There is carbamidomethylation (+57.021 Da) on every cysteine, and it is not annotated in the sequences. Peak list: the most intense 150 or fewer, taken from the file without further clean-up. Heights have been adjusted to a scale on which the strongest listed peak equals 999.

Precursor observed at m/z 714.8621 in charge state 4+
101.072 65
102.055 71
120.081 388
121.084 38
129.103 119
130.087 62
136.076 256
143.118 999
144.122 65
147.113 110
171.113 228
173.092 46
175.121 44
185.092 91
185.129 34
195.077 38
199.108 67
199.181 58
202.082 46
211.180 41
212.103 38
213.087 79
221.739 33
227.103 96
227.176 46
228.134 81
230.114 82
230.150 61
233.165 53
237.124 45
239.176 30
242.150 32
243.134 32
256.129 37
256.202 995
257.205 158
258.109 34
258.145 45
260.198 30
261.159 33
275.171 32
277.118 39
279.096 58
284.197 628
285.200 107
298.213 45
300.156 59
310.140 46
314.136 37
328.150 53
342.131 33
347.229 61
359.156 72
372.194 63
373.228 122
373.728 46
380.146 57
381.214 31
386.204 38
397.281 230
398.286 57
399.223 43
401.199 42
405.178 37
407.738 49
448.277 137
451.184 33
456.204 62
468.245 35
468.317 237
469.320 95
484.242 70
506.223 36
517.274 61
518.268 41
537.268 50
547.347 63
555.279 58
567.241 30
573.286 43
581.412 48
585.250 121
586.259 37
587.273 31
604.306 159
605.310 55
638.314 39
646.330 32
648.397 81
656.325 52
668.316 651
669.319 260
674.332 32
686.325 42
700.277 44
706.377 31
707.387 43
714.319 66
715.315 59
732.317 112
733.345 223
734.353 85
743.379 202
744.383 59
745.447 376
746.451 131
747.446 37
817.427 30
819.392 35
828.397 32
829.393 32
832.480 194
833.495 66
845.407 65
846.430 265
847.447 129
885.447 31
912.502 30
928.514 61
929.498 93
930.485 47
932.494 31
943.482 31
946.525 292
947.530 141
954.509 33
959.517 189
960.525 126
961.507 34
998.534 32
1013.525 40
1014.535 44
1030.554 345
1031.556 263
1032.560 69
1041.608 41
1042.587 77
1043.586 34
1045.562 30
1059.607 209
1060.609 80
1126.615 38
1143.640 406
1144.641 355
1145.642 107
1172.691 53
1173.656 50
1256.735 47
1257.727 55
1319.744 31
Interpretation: GLETTATYDPETQEFILNSPTVTSIK via the M+1 peak [probable]
Chemical formula: C126H199N29O46
Theoretical neutral mass: 2854.4124 Da
Explained intensity: 37%
Bond coverage: 16 of 25
Protein match: Peroxisomal acyl-coenzyme A oxidase 1 (ACOX1, Q15067)
Protein positions: 149-174
Precursor neutral mass: 2855.419 Da (M+1 peak)
Stretches of unproven order: G1-L2, T5-A6, Y8-F15
Peak assignments:
mz,ion
147.113,y1
260.198,y2
347.229,y3
448.277,y4
547.347,y5
648.397,y6
745.447,y7
373.228,y7^2+
832.480,y8
946.525,y9
1059.607,y10
1172.691,y11
171.113,b2
300.156,b3
401.199,b4
573.286,b6
674.332,b7
129.103,y1-H2O
130.087,y1-NH3
407.738,y8-H2O^2+
928.514,y9-H2O
929.498,y9-NH3
1042.587,y10-NH3
484.242,b5-H2O
555.279,b6-H2O
656.325,b7-H2O
819.392,b8-H2O
143.118,a2
310.140,internal PET-H2O
328.150,internal PET
342.131,internal DPE
359.156,internal ETQ
380.146,internal TYD
399.223,internal PTVT
405.178,internal QEF
451.184,internal ATYD
506.223,internal TQEF
585.250,internal PETQE
732.317,internal PETQEF
101.072,imm. Q
102.055,imm. E
120.081,imm. F
136.076,imm. Y
121.084,imm. F isotope
144.122,a2 isotope
373.728,y7^2+ isotope
746.451,y7 isotope
947.530,y9 isotope
1043.586,y10-NH3 isotope
1060.609,y10 isotope

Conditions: The sample comes from Homo sapiens. Experimental condition: material: liver tissue; method: LC-MS/MS, Q Exactive HF. Protease for the digest: trypsin. Fragment ions were generated by HCD.